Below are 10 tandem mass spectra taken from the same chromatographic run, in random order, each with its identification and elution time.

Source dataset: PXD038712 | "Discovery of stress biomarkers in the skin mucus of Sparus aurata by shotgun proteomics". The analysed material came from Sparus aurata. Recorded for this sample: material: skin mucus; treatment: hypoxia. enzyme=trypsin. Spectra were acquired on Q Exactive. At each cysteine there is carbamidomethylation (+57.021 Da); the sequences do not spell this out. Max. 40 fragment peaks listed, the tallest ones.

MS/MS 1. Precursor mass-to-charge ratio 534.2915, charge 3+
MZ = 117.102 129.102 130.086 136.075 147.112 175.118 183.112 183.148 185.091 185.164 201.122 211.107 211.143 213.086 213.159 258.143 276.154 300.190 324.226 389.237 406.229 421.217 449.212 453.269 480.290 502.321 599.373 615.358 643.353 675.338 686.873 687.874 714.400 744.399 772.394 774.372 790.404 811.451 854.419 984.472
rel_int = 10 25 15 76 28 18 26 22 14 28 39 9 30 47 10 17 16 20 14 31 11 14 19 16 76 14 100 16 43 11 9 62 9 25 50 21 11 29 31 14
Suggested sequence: EVIRYEPDPLLEK - 99%
Fragment matches:
y1 147.112
y2 276.154
y3 389.237
y4 502.321
y5 599.373
y5(2+) 300.190
y6 714.400
y7 811.451
y7(2+) 406.229
y11(2+) 686.873
b6 790.404
y1-H2O 129.102
y1-NH3 130.086
y2-H2O 258.143
b2-H2O 211.107
b4-H2O 480.290
b5-H2O 643.353
b6-H2O 772.394
b8-H2O 984.472
a2 201.122
int. PL-CO 183.148
int. PD-CO 185.091
int. VI-CO 185.164
int. PL 211.143
int. PD 213.086
int. VI 213.159
int. PLL 324.226
int. RYE 449.212
int. PLLE 453.269
imm Y 136.075
tR = 77.6 min

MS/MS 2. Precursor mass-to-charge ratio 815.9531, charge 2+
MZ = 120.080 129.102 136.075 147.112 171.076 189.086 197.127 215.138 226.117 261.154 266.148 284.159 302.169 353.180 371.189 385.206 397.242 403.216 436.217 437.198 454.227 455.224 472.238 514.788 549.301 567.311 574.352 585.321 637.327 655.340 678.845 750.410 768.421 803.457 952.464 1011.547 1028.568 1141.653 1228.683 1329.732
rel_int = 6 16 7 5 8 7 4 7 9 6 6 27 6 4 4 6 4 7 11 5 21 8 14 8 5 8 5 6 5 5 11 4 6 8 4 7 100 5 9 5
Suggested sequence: STLTSIPQTQSLLNK - 99%
Fragment matches:
y1 147.112
y2 261.154
y5 574.352
y7 803.457
y9 1028.568
y9(2+) 514.788
y10 1141.653
y11 1228.683
y12 1329.732
b2 189.086
b3 302.169
b4 403.216
y1-H2O 129.102
y9-NH3 1011.547
b2-H2O 171.076
b3-H2O 284.159
b4-H2O 385.206
b5-H2O 472.238
b6-H2O 585.321
int. TL-H2O 197.127
int. TL 215.138
int. PQ 226.117
int. PQTQ 455.224
int. PQTQSL 655.340
tR = 87.0 min

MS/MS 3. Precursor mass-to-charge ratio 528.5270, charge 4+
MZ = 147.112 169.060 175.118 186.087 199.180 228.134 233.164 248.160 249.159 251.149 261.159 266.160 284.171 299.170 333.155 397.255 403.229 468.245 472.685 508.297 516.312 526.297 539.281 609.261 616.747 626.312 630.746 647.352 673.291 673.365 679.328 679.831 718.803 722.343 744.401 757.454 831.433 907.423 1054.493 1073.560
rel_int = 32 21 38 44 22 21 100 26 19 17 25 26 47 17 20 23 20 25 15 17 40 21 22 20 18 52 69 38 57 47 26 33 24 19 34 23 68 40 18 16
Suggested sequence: LFGQLAGHDVEISAFELHK - 99%
Fragment matches:
y1 147.112
y2 284.171
y3 397.255
y4 526.297
y5 673.365
y6 744.401
y7 831.433
y9 1073.560
b2 261.159
y2-H2O 266.160
a2 233.164
int. GQL 299.170
int. FGQ 333.155
tR = 133.1 min

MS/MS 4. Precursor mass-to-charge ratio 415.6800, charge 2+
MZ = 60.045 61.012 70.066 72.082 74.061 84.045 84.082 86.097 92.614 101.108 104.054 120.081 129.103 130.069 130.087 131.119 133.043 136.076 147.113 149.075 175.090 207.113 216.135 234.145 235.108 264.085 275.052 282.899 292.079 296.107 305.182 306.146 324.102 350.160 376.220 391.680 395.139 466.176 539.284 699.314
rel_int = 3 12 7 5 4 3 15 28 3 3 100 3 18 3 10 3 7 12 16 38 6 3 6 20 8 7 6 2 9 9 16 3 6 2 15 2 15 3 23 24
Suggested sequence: MCYAASK - 99%
Fragment matches:
y1 147.113
y2 234.145
y3 305.182
y4 376.220
y5 539.284
y6 699.314
y6(2+) 350.160
b2 292.079
y1-H2O 129.103
y1-NH3 130.087
y2-H2O 216.135
a2 264.085
int. YA-CO 207.113
int. YA 235.108
int. CY-CO 296.107
int. YAA 306.146
int. CY 324.102
int. CYA 395.139
int. CYAA 466.176
imm S 60.045
imm K-NH3 84.082
imm K 101.108
imm M 104.054
imm C(cam) 133.043
imm Y 136.076
tR = 19.7 min

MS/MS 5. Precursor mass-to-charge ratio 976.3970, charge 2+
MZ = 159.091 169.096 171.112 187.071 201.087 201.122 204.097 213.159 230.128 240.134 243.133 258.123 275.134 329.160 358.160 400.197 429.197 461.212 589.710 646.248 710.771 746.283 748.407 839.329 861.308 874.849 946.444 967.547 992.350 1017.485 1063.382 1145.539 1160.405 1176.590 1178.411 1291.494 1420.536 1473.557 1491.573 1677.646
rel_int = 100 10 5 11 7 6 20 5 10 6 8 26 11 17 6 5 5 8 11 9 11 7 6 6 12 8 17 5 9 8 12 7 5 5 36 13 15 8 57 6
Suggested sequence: KEEDEDDMADLEAWAAN - 99%
Fragment matches:
y2 204.097
y3 275.134
y4 461.212
b6 746.283
b7 861.308
b8 992.350
b9 1063.382
b10 1178.411
b10(2+) 589.710
b11 1291.494
b11(2+) 646.248
b12 1420.536
b12(2+) 710.771
b13 1491.573
b14 1677.646
b14(2+) 839.329
b15(2+) 874.849
y2-NH3 187.071
b2-H2O 240.134
b10-H2O 1160.405
b13-H2O 1473.557
int. EA 201.087
int. AW-CO 230.128
int. LE 243.133
int. AW 258.123
int. AWA 329.160
int. DLE 358.160
int. AWAA 400.197
int. ADLE 429.197
imm W 159.091
tR = 123.0 min

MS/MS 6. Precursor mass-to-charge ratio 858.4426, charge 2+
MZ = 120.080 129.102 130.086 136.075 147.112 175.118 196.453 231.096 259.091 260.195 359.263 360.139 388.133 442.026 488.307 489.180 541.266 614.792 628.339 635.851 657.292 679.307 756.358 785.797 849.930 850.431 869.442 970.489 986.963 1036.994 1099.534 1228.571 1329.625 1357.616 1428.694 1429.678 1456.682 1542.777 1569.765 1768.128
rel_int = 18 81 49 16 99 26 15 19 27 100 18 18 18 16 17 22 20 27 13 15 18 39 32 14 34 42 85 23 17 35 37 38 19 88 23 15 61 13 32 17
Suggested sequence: NREQEVITEEEVIK - 99%
Fragment matches:
y1 147.112
y2 260.195
y3 359.263
y4 488.307
b5 657.292
b6 756.358
b7 869.442
b8 970.489
b9 1099.534
b10 1228.571
b10(2+) 614.792
b11 1357.616
b11(2+) 679.307
b12 1456.682
b13 1569.765
y1-H2O 129.102
y1-NH3 130.086
y12-NH3 1428.694
b9-H2O(2+) 541.266
a11 1329.625
precursor-NH3(2+) 849.930
int. TE 231.096
int. EE 259.091
int. TEE 360.139
int. EEE 388.133
int. TEEE 489.180
precursor-NH3(2+) 13C 850.431
tR = 61.1 min

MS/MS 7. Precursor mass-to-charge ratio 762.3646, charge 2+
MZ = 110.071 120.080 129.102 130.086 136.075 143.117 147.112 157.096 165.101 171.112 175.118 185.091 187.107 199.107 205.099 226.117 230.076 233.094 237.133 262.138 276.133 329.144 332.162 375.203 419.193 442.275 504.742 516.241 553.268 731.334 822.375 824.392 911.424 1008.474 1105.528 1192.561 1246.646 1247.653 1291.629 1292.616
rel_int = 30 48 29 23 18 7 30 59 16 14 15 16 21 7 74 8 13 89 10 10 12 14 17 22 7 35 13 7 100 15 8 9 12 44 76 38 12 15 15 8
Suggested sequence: TMVSPPSSFSQPMK - 99%
Fragment matches:
y1 147.112
y3 375.203
y7 824.392
y8 911.424
y9 1008.474
y9(2+) 504.742
y10 1105.528
y10(2+) 553.268
y11 1192.561
y12 1291.629
b2 233.094
b3 332.162
b4 419.193
b5 516.241
y1-H2O 129.102
y1-NH3 130.086
a2 205.099
int. SP-CO 157.096
int. SP 185.091
int. VS 187.107
int. QP 226.117
imm F 120.080
tR = 72.1 min

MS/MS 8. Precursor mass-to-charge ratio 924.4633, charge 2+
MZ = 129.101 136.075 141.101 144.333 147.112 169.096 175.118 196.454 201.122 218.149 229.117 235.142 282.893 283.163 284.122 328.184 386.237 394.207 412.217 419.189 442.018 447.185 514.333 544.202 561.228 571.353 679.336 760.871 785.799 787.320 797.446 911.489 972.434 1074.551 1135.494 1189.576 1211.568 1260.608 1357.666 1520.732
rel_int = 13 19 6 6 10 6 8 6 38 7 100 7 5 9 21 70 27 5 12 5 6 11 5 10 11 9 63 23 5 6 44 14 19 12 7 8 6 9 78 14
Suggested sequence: DLVYPADYNPEGKPAAK - 99%
Fragment matches:
y1 147.112
y2 218.149
y4 386.237
y5 514.333
y6 571.353
y8 797.446
y9 911.489
y10 1074.551
y11 1189.576
y12 1260.608
y13 1357.666
y13(2+) 679.336
y14 1520.732
y14(2+) 760.871
b2 229.117
b3 328.184
y1-H2O 129.101
a2 201.122
int. PA-CO 141.101
int. PA 169.096
int. PAD 284.122
int. PEGK 412.217
int. YPAD 447.185
int. PADYN 561.228
imm Y 136.075
tR = 64.2 min

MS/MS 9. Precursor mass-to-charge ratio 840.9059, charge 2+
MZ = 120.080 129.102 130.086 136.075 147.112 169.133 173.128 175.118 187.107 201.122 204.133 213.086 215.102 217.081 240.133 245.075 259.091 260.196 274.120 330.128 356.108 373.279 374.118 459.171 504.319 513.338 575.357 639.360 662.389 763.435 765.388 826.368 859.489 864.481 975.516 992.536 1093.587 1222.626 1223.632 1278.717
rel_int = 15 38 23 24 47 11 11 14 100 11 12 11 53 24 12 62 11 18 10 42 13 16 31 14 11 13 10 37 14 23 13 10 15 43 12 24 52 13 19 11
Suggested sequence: DVDEETQTTSAMLIK - 99%
Fragment matches:
y1 147.112
y2 260.196
y3 373.279
y4 504.319
y5 575.357
y6 662.389
y7 763.435
y8 864.481
y9 992.536
y10 1093.587
y11 1222.626
b2 215.102
b3 330.128
b4 459.171
y1-H2O 129.102
y1-NH3 130.086
y9-NH3 975.516
a2 187.107
int. DE-CO 217.081
int. DE 245.075
int. EE 259.091
int. DEE-H2O 356.108
int. DEE 374.118
y11 13C 1223.632
tR = 84.8 min

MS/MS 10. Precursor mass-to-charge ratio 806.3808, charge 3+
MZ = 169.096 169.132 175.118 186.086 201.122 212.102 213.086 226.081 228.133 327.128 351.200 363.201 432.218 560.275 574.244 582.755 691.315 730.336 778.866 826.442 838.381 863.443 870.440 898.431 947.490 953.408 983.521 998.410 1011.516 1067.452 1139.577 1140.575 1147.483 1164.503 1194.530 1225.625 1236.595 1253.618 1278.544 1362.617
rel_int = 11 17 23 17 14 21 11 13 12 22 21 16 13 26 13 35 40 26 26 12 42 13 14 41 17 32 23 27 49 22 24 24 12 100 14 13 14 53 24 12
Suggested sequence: GAGQEIRDAIQNPNDFMQQER - 99%
Fragment matches:
y1 175.118
y3 432.218
y4 560.275
y5 691.315
y6 838.381
y7 953.408
y8 1067.452
y9 1164.503
y9(2+) 582.755
y10 1278.544
b3 186.086
b9 898.431
b10 1011.516
b11 1139.577
b12 1253.618
y9-NH3 1147.483
y9-NH3(2+) 574.244
b12-NH3 1236.595
a9 870.440
a10 983.521
a12 1225.625
int. NP 212.102
int. PND 327.128
b11 13C 1140.575
tR = 115.2 min